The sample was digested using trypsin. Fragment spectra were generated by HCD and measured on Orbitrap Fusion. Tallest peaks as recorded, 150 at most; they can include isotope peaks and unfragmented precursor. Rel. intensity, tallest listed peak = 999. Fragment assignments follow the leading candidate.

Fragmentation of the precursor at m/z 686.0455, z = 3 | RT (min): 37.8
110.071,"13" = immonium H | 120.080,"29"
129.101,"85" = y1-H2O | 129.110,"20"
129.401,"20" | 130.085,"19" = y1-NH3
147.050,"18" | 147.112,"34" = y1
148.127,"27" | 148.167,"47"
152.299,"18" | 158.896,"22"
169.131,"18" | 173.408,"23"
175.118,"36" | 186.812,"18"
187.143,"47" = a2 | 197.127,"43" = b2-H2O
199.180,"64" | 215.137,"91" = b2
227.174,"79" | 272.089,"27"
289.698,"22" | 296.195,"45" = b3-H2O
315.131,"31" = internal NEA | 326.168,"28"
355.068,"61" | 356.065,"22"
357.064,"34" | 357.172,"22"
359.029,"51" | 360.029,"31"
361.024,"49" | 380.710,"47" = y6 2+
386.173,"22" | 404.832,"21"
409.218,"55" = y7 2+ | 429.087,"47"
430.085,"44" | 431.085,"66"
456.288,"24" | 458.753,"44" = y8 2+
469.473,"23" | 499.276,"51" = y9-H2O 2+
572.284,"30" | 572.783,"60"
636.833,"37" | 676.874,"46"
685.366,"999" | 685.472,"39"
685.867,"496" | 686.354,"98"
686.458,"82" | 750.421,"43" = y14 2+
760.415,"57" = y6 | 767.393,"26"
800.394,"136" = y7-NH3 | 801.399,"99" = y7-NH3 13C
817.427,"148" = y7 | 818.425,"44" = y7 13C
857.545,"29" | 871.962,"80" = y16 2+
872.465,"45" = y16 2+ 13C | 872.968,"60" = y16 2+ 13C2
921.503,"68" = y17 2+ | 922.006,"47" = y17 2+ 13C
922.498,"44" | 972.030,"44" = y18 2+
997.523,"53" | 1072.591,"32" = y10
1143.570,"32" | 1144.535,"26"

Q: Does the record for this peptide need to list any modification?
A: No.

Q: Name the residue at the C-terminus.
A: Lysine (K)

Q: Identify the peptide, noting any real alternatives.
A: LTVNEAVKEGVVGPELHHK (0.99)

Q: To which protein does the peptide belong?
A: Plectin (PLEC, Q15149), residues 2885 to 2903.

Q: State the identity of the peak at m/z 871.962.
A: The signal at m/z 871.962 is annotated y16 2+: the last 16 residues (NEAVKEGVVGPELHHK), charge 2+.

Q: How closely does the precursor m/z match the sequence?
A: The m/z calculates to 686.0444, so the error is +1.6 ppm.